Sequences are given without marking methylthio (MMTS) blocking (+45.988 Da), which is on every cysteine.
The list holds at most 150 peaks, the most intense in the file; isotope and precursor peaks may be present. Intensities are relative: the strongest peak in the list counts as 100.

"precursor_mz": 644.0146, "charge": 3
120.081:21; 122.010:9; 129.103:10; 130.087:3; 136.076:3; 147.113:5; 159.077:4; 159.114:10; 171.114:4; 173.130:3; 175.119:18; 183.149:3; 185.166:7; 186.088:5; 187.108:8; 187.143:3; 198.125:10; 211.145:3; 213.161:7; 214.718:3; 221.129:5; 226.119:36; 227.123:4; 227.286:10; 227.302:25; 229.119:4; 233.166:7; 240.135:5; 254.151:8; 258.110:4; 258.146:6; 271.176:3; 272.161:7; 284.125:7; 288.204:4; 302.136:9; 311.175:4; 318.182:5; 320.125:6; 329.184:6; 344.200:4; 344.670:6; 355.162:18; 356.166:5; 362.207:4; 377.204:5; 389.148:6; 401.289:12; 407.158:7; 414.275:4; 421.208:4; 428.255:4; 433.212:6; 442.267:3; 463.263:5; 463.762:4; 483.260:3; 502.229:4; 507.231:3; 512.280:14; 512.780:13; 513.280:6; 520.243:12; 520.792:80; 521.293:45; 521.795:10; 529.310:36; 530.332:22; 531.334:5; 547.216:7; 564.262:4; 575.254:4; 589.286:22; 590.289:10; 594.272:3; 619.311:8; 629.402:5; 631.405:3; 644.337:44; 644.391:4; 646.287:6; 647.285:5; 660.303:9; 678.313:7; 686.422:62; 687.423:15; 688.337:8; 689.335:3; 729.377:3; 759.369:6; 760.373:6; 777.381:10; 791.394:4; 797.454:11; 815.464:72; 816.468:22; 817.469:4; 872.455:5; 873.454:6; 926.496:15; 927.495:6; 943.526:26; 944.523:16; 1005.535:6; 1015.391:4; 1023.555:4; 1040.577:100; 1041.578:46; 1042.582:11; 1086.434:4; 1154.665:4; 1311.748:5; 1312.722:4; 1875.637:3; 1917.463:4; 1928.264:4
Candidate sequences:
  VSDFGLSALPQEGVELLR, probability 99%
PTMs: none
Elemental formula: C86H140N22O28
Calculated mass: 1929.0207 Da
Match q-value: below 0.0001
Order not shown by the fragments: V1-S2, F4-L6, S7-A8
Assignments: y9 = 1040.577, y9^2+ = 520.792, y7 = 815.464, y6 = 686.422, y9 isotope = 1041.578, y9^2+ isotope = 521.293, int(PQ) = 226.119, y8 = 943.526, y7 isotope = 816.468, y4 = 530.332, immonium F = 120.081, y1 = 175.119, int(PQE) = 355.162, y8 isotope = 944.523, y8-NH3 = 926.496, y6 isotope = 687.423, y9-NH3^2+ = 512.280, y9-NH3^2+ isotope = 512.780, y3 = 401.289, y7-H2O = 797.454, y9 2nd isotope = 1042.582, int(PQ-CO) = 198.125, a2 = 159.114, b8 = 777.381, y9^2+ 2nd isotope = 521.795, b3 = 302.136, b7-H2O = 688.337, b2 = 187.108, int(LSA-H2O) = 254.151, b6 = 619.311, int(LSA) = 272.161, int(SDFG) = 407.158, b3-H2O = 284.125, int(DFG) = 320.125, int(GLSA) = 329.184, int(GLS) = 258.146, y9-NH3^2+ 2nd isotope = 513.280, int(DFGL) = 433.212, y8-NH3 isotope = 927.495, b8-H2O = 759.369, b8-H2O isotope = 760.373, y8-H2O^2+ = 463.263, y5 = 629.402, int(GLS-H2O) = 240.135, int(FGL) = 318.182, int(PQE) isotope = 356.166, y4 isotope = 531.334, y8-H2O^2+ isotope = 463.762, int(SA) = 159.077, y7 2nd isotope = 817.469, y2 = 288.204, int(GL) = 171.114, int(QE) = 258.110, y9-NH3 = 1023.555, int(PQ) isotope = 227.123, int(VE) = 229.119, int(LP) = 211.145, b7-H2O isotope = 689.335, y2-NH3 = 271.176, int(LP-CO) = 183.149

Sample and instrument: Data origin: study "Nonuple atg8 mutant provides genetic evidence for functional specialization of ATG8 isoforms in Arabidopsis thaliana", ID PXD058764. The sample analysed here came from Arabidopsis thaliana. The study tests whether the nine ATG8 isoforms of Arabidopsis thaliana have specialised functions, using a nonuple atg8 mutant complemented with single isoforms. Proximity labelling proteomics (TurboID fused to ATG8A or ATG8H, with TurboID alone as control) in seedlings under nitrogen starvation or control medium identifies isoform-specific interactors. Experimental condition: strain: Col-0; material: seedlings, 7-day-old; extract: streptavidin pull-down of biotinylated proteins, on-bead trypsin digest. Enzyme used for proteolysis: trypsin. Fragmentation was carried out by HCD, with Orbitrap Exploris 480 as the instrument.